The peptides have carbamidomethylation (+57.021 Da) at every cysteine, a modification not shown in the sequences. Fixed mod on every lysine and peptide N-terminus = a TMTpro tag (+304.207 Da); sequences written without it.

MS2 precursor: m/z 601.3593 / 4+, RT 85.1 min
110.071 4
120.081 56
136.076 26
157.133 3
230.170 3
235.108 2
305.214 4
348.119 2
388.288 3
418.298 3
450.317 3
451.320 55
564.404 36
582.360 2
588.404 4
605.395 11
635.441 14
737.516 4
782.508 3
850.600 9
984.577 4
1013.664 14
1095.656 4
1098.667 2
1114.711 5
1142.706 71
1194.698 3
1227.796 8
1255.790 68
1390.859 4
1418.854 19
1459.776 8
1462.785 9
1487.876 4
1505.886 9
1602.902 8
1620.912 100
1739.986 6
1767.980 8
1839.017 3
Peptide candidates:
1. KIYEIYSDFALK 99%
Modifications: only the fixed ones
Formula: C96[13C]21H183N17[15N]6O29
Precursor mass error: +0.1 ppm
Bonds covered: 11 of 11
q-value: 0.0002
Order not fixed by the main ion series: none
Peak identities: y1 at 451.320 | y2 at 564.404 | y3 at 635.441 | y4 at 782.508 | y6 at 984.577 | b1 at 737.516 | b2 at 850.600 | b3 at 1013.664 | b4 at 1142.706 | b5 at 1255.790 | b6 at 1418.854 | b7 at 1505.886 | b8 at 1620.912 | b9 at 1767.980 | b10 at 1839.017 | b7-H2O at 1487.876 | b8-H2O at 1602.902 | a4 at 1114.711 | a5 at 1227.796 | a6 at 1390.859 | a9 at 1739.986 | immonium F at 120.081 | immonium Y at 136.076 | intact tag at 305.214

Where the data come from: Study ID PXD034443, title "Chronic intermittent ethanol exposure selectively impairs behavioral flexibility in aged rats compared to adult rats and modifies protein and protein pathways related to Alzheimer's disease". Derived from Rattus norvegicus. Proteolytic enzyme: trypsin. MS/MS acquired on Q Exactive HF.